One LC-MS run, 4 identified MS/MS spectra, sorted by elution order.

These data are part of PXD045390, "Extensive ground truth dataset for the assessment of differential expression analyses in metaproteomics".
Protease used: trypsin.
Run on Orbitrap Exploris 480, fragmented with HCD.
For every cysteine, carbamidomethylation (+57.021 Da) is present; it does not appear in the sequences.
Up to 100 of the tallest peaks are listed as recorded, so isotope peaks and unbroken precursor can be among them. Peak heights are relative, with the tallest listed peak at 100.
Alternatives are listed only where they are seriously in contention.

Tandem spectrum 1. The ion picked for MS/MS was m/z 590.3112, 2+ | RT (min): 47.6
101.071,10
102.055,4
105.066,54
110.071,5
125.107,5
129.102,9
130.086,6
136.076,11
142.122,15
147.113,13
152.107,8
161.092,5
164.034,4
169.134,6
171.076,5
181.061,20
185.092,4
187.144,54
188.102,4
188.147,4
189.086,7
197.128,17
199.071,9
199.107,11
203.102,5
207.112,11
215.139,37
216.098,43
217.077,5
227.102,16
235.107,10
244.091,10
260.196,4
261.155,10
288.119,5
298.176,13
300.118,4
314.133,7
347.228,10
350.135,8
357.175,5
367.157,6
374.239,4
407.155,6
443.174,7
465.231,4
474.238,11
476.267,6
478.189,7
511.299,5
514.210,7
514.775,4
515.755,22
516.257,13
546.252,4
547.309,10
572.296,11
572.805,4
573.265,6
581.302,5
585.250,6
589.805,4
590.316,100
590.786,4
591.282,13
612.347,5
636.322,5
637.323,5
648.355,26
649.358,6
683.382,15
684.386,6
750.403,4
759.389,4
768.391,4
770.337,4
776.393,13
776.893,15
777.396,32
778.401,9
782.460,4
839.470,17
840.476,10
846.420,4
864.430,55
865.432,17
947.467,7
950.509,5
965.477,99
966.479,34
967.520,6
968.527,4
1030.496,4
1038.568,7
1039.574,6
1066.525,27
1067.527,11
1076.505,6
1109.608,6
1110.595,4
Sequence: LTTSETAESLK
How sure: confident
Alternatives: n/a
Monoisotopic mass: 1178.6030 Da; Bond coverage: 10 of 10
Peak annotations: 102.055 immonium E, 129.102 y1-H2O, 130.086 y1-NH3, 147.113 y1, 161.092 int(TS-CO), 171.076 int(TS-H2O), 185.092 int(TT-H2O), 187.144 a2, 188.147 a2 iso1, 189.086 int(TS), 197.128 b2-H2O, 203.102 int(TT), 215.139 b2, 260.196 y2, 288.119 int(AES), 298.176 b3-H2O, 347.228 y3, 474.238 y9-H2O 2+, 476.267 y4, 547.309 y5, 581.302 parent-H2O 2+, 648.355 y6, 649.358 y6 iso1, 759.389 y7-H2O, 777.396 y7, 778.401 y7 iso1, 846.420 y8-H2O, 864.430 y8, 865.432 y8 iso1, 947.467 y9-H2O, 965.477 y9, 966.479 y9 iso1, 1066.525 y10, 1067.527 y10 iso1
Apparently also in the isolation window: SQPESEAAQGVATHINK (3+, m/z 589.63): 216.098 b2, 261.155 y2, 374.239 y3, 511.299 y4, 612.347 y5, 683.382 y6, 839.470 y8, 1038.568 y10, 1109.608 y11

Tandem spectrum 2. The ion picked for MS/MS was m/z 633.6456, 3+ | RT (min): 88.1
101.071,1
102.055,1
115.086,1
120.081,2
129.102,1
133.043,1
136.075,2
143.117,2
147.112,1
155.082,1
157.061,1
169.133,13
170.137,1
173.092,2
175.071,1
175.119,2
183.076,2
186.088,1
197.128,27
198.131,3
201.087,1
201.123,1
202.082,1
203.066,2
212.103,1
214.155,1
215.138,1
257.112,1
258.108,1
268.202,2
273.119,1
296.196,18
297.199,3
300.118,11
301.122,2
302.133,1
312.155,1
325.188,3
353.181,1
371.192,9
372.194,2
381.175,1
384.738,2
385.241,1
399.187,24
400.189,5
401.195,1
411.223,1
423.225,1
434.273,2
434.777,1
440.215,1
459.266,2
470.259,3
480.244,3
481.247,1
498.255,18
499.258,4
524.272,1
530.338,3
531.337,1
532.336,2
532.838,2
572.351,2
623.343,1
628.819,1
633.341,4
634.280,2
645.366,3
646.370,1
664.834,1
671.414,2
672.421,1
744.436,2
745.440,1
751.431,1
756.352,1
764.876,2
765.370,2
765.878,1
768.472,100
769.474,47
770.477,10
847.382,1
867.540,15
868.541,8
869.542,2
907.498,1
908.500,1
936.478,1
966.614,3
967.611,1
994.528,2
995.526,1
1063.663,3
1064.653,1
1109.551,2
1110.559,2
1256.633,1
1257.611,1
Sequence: EAGLSNAFDSYVDGAVKR
How sure: fairly confident
Alternatives: n/a
Monoisotopic mass: 1897.9170 Da; Bond coverage: 11 of 17
Peak annotations: 102.055 a1, 120.081 immonium F, 136.075 immonium Y, 173.092 a2, 175.119 y1, 183.076 b2-H2O, 201.087 b2, 258.108 b3, 353.181 b4-H2O, 371.192 b4, 372.194 b4 iso1, 440.215 b5-H2O, 530.338 y5, 531.337 y5 iso1, 628.819 y11 2+, 645.366 y6, 646.370 y6 iso1, 744.436 y7, 745.440 y7 iso1, 756.352 y14-NH3 2+, 764.876 y14 2+, 907.498 y8, 908.500 y8 iso1, 994.528 y9, 995.526 y9 iso1, 1109.551 y10, 1110.559 y10 iso1, 1256.633 y11
Apparently also in the isolation window: SDPVVPVIANVR (2+, m/z 633.37): 203.066 b2, 300.118 b3, 399.187 b4, 459.266 y4, 498.255 b5, 572.351 y5, 768.472 y7, 867.540 y8, 966.614 y9, 1063.663 y10

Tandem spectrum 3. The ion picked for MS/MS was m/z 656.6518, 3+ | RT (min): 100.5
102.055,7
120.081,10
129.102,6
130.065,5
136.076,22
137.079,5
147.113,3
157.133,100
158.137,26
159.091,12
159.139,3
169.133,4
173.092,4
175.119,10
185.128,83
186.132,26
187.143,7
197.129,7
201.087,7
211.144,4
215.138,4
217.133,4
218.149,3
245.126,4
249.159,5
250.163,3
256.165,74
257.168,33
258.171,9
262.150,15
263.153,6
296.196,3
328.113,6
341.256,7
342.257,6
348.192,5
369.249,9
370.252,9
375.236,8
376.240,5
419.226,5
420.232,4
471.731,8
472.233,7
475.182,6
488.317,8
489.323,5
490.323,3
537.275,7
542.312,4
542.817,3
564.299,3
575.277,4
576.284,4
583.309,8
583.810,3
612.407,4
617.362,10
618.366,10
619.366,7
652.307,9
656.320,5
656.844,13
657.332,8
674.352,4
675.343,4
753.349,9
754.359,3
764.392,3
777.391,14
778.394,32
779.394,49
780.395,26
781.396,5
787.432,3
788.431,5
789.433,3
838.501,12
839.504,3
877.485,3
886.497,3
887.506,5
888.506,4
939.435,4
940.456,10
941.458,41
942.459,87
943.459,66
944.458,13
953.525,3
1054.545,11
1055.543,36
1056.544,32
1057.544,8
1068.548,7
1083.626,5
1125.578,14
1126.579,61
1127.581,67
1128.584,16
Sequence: TLTLQANSAEWTDGTFGR
How sure: fairly confident
Alternatives: n/a
Monoisotopic mass: 1966.9385 Da; Bond coverage: 6 of 17
Peak annotations: 102.055 immonium E, 120.081 immonium F, 159.091 immonium W, 175.119 y1, 187.143 a2, 197.129 b2-H2O, 215.138 b2, 537.275 y5, 652.307 y6, 753.349 y7, 754.359 y7 iso1, 939.435 y8

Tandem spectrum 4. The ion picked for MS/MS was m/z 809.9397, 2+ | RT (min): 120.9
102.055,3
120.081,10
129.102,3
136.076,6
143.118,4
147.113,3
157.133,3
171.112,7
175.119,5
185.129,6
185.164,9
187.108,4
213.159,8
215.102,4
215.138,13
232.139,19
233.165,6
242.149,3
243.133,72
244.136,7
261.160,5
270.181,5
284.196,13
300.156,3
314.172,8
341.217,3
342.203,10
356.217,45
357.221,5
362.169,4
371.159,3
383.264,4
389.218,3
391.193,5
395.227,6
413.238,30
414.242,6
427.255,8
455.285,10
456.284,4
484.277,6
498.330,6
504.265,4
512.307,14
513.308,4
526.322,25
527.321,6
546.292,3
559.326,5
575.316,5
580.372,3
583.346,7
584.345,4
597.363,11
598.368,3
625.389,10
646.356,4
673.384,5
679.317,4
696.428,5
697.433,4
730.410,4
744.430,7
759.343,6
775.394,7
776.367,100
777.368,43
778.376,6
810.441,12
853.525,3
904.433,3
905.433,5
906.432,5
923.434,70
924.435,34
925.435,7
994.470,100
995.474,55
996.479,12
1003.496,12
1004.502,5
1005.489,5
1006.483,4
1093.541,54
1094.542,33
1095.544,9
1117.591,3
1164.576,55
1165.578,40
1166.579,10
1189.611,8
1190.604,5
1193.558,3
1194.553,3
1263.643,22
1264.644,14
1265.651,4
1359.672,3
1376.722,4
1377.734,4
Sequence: LEIVAVAFPAFNDGR
How sure: fairly confident
Alternatives: n/a
Monoisotopic mass: 1617.8515 Da; Bond coverage: 10 of 14
Peak annotations: 102.055 immonium E, 120.081 immonium F, 143.118 int(VA-CO), 171.112 int(VA), 175.119 y1, 185.164 int(IV-CO), 213.159 int(IV), 215.138 a2, 232.139 y2, 242.149 int(AVA), 243.133 b2, 244.136 b2 iso1, 270.181 int(VAV), 284.196 int(IVA), 341.217 int(VAVA), 342.203 int(EIV), 356.217 b3, 357.221 b3 iso1, 383.264 int(IVAV), 389.218 int(AVAF), 413.238 int(EIVA), 414.242 int(EIVA) iso1, 455.285 b4, 456.284 b4 iso1, 498.330 a5, 526.322 b5, 527.321 b5 iso1, 625.389 b6, 679.317 y6, 696.428 b7, 697.433 b7 iso1, 759.343 y7-NH3, 776.367 y7, 777.368 y7 iso1, 778.376 y7 iso2, 923.434 y8, 924.435 y8 iso1, 925.435 y8 iso2, 994.470 y9, 995.474 y9 iso1, 996.479 y9 iso2, 1093.541 y10, 1094.542 y10 iso1, 1095.544 y10 iso2, 1164.576 y11, 1165.578 y11 iso1, 1166.579 y11 iso2, 1263.643 y12, 1264.644 y12 iso1, 1265.651 y12 iso2, 1376.722 y13, 1377.734 y13 iso1
Apparently also in the isolation window: VFDLALDYPTGDITEEAALSER (3+, m/z 809.06): 362.169 b3, 391.193 y3, 546.292 b5, 575.316 y5, 775.394 y7, 904.433 y8